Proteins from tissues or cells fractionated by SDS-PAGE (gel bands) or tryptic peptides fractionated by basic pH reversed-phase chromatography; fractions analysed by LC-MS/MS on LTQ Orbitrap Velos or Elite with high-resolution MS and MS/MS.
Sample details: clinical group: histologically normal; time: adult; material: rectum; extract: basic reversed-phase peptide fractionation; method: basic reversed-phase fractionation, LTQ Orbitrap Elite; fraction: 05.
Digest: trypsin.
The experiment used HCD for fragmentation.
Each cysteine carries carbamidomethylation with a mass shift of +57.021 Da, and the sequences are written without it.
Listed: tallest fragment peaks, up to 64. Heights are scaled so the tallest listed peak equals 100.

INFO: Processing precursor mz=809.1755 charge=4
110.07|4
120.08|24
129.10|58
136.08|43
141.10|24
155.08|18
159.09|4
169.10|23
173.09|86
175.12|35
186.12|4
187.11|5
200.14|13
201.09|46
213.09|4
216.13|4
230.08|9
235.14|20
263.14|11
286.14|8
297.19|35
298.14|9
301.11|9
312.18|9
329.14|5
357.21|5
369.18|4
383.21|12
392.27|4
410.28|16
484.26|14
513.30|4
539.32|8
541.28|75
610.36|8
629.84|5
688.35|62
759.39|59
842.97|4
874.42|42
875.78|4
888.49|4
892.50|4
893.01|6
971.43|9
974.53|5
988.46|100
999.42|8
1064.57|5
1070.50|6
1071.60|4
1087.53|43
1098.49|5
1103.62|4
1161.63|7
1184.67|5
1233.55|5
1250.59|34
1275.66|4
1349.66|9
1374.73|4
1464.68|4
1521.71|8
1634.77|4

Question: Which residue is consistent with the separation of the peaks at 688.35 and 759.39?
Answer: A difference of 71.04 is observed; it matches alanine (A), residue mass 71.04.

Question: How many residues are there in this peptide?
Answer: A total of 30 residues.

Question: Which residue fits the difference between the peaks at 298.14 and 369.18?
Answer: The peaks are 71.04 apart, matching alanine (A) with residue mass 71.04.

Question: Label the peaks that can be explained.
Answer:
175.12 y1 +R
312.18 y2 +H
383.21 y3 +A
484.26 y4 +T
541.28 y5 +G
688.35 y6 +F
759.39 y7 +A
874.42 y8 +D
988.46 y9 +N
1087.53 y10 +V
1250.59 y11 +Y
1349.66 y12 +V
1464.68 y13 +D
1521.71 y14 +G
201.09 b2 +AE
298.14 b3 +P
369.18 b4 +A
610.36 b6 +KI
971.43 y9-NH3
1070.50 y10-NH3
1233.55 y11-NH3
173.09 a2
141.10 internal-PA-CO
169.10 internal-PA
200.14 internal-AK
216.13 internal-SK
230.08 internal-ND
235.14 internal-VY-CO
263.14 internal-VY
286.14 internal-LGD
297.19 internal-PAK
301.11 internal-NDA
329.14 internal-VND
410.28 internal-PAKI
539.32 internal-PAKIE
110.07 immonium H
120.08 immonium F
136.08 immonium Y

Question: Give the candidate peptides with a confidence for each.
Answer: AEPAKIEAFRASLSKLGDVYVNDAFGTAHR
Assignment confidence: secure

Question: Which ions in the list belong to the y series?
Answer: y1, y2, y3, y4, y5, y6, y7, y8, y9, y10, y11, y12, y13 and y14.